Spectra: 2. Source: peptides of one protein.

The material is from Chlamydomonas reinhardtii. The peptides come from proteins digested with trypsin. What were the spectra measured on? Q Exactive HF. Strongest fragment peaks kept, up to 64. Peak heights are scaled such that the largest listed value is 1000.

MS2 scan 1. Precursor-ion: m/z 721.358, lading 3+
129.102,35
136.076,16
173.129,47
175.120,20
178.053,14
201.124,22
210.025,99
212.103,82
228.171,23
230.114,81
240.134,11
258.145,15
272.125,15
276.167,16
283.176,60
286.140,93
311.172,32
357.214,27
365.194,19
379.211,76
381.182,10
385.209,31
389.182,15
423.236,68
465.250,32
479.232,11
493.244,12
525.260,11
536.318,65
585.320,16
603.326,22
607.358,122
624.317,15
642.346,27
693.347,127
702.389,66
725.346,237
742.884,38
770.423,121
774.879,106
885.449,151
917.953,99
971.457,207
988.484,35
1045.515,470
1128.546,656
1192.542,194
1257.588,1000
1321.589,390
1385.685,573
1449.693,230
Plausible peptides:
  GATVGDIVKEM[Oxidation]GW[Dioxidation]YALFTR, fairly high
Assignments: 136.076 imm. Y, 173.129 int TV-CO, 175.120 y1, 201.124 int TV, 212.103 b3-H2O, 228.171 int VK, 230.114 b3, 240.134 int KE-H2O, 258.145 int KE, 272.125 int VGD, 276.167 y2, 286.140 int GDI, 311.172 b4-H2O, 357.214 int VKE, 385.209 int VGDI, 423.236 y3, 536.318 y4, 607.358 y5, 693.347 y11-CH4SO++, 725.346 y11++, 742.884 y12-CH4SO++, 770.423 y6, 774.879 y12++, 971.457 y7-NH3, 988.484 y7, 1045.515 y8, 1128.546 y9-CH4SO, 1192.542 y9, 1257.588 y10-CH4SO, 1321.589 y10, 1385.685 y11-CH4SO, 1449.693 y11

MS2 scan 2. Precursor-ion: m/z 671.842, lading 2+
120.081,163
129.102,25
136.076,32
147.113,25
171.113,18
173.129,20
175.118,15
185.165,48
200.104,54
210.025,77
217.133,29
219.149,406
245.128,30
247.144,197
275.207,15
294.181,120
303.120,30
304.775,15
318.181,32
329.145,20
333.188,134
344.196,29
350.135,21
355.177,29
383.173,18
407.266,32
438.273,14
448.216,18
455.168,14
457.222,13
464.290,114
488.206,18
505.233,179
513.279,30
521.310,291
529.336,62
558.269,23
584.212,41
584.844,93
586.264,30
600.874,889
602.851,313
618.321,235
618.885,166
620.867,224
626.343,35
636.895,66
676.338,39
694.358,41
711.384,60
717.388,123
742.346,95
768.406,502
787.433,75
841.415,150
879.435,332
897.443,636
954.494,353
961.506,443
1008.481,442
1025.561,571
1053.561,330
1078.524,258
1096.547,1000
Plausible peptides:
  FVAQEGW[Trp->Kynurenin]GGLFK, fairly high
Assignments: 120.081 imm. F, 129.102 y1-H2O, 147.113 y1, 171.113 int VA, 200.104 int AQ, 219.149 a2, 247.144 b2, 294.181 y2, 318.181 b3, 329.145 int AQE, 407.266 y3, 464.290 y4, 521.310 y5, 694.358 y6-NH3, 711.384 y6, 768.406 y7, 879.435 y8-H2O, 897.443 y8, 1008.481 y9-NH3, 1078.524 y10-H2O, 1096.547 y10

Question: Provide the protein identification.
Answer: CR057 protein (CHLRE_03g172300v5, Q84X74).

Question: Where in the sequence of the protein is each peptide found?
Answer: FVAQEGWGGLFK (204-215), GATVGDIVKEMGWYALFTR (293-311).

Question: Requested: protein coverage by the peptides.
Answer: 31 out of 351 residues (9%).